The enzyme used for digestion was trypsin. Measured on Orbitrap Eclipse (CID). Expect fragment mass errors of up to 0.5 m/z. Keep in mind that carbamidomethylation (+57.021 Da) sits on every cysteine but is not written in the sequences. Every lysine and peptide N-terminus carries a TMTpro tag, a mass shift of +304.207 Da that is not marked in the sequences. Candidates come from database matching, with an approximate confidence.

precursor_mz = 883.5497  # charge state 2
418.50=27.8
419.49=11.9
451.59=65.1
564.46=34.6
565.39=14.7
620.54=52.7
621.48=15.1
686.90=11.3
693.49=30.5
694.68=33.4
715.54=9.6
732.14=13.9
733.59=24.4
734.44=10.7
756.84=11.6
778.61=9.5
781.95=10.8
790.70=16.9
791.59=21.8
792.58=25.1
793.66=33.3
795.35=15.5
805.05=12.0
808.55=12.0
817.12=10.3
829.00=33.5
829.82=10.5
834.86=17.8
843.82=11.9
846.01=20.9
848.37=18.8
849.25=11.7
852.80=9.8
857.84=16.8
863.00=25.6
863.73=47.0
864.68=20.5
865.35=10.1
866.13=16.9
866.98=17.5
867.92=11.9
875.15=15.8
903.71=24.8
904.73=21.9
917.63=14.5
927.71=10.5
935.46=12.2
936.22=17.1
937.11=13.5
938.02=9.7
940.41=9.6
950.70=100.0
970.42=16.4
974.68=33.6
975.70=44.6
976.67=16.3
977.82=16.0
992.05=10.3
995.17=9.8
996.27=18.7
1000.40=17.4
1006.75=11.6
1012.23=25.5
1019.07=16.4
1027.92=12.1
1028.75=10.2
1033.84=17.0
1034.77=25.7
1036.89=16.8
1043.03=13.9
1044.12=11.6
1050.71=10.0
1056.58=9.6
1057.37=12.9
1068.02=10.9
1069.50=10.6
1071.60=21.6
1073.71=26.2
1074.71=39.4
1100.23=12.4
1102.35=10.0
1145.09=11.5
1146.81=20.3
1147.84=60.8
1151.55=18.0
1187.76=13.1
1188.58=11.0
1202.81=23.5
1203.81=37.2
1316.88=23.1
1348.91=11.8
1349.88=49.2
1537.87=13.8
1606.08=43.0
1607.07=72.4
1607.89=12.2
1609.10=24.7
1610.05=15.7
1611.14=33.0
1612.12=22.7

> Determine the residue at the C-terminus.
Lysine [K].

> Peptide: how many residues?
11 residues long.

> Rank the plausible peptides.
ISDLGLAVELK (prob. 99%)

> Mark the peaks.
451.59 y1, 620.54 b3, 863.73 y5, 564.46 y2, 974.68 b7, 693.49 y3, 418.50 b1, 1073.71 b8, 792.58 y4, 903.71 b6, 733.59 b4, 1202.81 b9, 864.68 y5 isotope, 1146.81 y8, 1033.84 y7, 790.70 b5, 621.48 b3 isotope, 565.39 y2 isotope, 1348.91 y10, 734.44 b4 isotope, 715.54 b4-H2O

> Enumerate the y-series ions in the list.
y1, y2, y3, y4, y5, y7, y8 and y10.

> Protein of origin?
Rhodopsin kinase GRK1 (Grk1, Q9WVL4), residues 333 to 343.

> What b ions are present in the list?
b1, b3, b4, b5, b6, b7, b8 and b9.

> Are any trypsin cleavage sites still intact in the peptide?
Zero missed sites.